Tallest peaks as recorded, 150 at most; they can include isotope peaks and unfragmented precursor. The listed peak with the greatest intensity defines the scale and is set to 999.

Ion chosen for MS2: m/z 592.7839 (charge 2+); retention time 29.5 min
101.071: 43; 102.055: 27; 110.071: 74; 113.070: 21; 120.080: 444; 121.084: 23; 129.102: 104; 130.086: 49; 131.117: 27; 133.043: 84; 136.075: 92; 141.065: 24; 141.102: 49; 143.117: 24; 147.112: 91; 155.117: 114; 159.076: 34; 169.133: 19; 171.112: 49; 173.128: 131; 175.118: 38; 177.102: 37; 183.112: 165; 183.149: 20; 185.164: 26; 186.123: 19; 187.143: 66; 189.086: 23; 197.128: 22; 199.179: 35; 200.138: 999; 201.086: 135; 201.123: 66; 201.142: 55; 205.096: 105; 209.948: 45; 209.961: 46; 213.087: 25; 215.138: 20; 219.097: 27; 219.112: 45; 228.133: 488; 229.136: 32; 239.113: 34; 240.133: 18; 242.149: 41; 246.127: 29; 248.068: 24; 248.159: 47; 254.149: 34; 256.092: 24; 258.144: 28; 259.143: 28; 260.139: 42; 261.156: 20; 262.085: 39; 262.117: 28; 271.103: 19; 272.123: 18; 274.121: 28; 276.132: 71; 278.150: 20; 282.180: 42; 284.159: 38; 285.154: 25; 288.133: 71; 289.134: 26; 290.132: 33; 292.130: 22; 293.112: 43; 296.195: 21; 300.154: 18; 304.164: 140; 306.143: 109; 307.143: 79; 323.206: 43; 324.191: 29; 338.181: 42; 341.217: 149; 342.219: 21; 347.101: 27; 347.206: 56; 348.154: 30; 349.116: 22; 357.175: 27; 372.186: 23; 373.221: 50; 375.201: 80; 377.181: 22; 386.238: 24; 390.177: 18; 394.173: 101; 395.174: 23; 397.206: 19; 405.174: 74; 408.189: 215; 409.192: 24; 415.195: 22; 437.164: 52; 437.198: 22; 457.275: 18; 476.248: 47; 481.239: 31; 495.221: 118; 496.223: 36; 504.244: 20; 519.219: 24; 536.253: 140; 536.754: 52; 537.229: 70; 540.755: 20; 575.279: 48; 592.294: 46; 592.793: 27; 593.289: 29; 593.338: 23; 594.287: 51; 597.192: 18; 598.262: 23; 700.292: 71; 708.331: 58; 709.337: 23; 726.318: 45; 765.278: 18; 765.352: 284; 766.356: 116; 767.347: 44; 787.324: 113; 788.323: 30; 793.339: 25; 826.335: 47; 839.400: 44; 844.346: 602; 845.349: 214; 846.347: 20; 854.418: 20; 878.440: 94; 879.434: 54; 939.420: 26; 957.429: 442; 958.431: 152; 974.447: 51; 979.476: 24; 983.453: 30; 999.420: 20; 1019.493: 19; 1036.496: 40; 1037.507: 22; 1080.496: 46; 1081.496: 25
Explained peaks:
y1: 147.112
y2: 248.159
y3: 408.189
y4: 537.229
y5: 700.292
y6: 787.324
y7: 844.346
y8: 957.429
b2: 228.133
b3: 341.217
y1-18: 129.102
y1-17: 130.086
y3-18: 390.177
y4-18: 519.219
y7-18: 826.335
y8-18: 939.420
b3-18: 323.206
b3-17: 324.191
a2: 200.138
internal IG-28: 143.117
internal IG: 171.112
internal IGS-18: 240.133
internal IGS: 258.144
internal C(cam)T: 262.085
internal YE: 293.112
internal GSYE: 437.164
imm E: 102.055
imm C(cam): 133.043
imm Y: 136.075
a2 M+1: 201.142
b2 M+1: 229.136
b3 M+1: 342.219
y3 M+1: 409.192
y6 M+1: 788.323
y7 M+1: 845.349
y7 M+2: 846.347
y8 M+1: 958.431
Peptide: NLIGSYEC(cam)TK [0.99]
Modifications: carbamidomethylation on C8
Molecular formula: C50H81N13O18S
Calculated mass: 1183.5543 Da
Mass error: -0.9 ppm
Bond coverage: 8 of 9
Protein match: Latent-transforming growth factor beta-binding protein 3-like (LOC116295760, A0A6P8HT18)
Protein positions: 153-162
Observed mass: 1183.553 Da
Residues the ladder does not order: N1-L2

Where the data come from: The sample originates from Actinia fragacea. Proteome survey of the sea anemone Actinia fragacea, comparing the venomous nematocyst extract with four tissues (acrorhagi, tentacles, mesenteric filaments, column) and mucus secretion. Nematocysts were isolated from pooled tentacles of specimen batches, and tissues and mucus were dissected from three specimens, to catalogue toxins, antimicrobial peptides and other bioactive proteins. Recorded for this sample: extract: SDT buffer protein extract, trypsin digest. Digestion: trypsin. Note that the instrument was Q Exactive HF.